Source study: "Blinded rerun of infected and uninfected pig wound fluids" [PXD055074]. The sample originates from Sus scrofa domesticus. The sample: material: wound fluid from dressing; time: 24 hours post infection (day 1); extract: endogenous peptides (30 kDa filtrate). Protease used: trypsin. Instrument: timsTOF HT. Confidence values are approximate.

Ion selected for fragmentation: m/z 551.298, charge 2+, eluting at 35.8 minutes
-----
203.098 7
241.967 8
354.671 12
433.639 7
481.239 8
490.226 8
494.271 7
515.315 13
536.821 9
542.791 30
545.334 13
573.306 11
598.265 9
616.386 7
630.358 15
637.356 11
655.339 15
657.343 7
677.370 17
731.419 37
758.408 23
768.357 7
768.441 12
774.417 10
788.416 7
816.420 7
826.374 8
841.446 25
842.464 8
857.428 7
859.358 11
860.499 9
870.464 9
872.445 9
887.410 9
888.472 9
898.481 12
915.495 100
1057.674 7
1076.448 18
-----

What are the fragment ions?
| m/z | ion |
|---|---|
| 841.446 | y9 |
| 545.334 | b5 |
| 616.386 | b6 +A |
| 731.419 | b7 +D |
| 915.495 | b9 +PS |
| 898.481 | b9-17 |
| 542.791 | parent-17(2+) |

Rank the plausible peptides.
* FLGKVADPSPA (99%)

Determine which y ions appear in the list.
y9.